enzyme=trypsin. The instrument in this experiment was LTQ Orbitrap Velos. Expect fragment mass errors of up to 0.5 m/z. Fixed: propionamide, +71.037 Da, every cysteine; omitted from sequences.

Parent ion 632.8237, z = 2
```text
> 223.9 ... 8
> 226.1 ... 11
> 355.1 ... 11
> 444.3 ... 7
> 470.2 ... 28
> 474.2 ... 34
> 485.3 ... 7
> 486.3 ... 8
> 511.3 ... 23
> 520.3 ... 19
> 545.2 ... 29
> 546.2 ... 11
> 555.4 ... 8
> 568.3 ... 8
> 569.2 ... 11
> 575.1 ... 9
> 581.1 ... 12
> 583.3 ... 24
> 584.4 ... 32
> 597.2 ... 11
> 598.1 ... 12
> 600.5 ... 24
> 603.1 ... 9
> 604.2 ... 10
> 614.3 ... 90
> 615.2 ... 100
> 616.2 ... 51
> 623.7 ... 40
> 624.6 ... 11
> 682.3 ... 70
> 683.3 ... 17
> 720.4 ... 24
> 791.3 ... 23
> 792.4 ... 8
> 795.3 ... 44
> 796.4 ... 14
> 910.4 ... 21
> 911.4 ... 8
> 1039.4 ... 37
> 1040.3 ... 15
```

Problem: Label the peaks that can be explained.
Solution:
- y6, 474.2
- y7, 545.2
- y8, 682.3
- y9, 795.3
- y10, 910.4
- y11, 1039.4
- y11++, 520.3
- y12++, 584.4
- b2, 226.1
- b3, 355.1
- b4, 470.2
- b5, 583.3
- b6, 720.4
- b7, 791.3
- y11-H2O++, 511.3
- b9-H2O++, 444.3
- a5, 555.4
- prec-H2O++, 623.7
- y7 isotope, 546.2
- y8 isotope, 683.3
- b7 isotope, 792.4
- y9 isotope, 796.4
- y10 isotope, 911.4
- y11 isotope, 1040.3

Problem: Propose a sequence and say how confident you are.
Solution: {"PKEDIHAGGGGAR": "high, 99%"}

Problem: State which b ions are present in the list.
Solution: b2, b3, b4, b5, b6 and b7.

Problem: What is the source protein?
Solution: Heterogeneous nuclear ribonucleoprotein A0 (Hnrnpa0, Q9CX86), residues 175 to 187.

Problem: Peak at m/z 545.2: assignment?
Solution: What appears at m/z 545.2 is y7, namely the last 7 residues (AGGGGAR), charge 1+.

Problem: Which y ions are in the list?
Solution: y6, y7, y8, y9, y10, y11 and y12.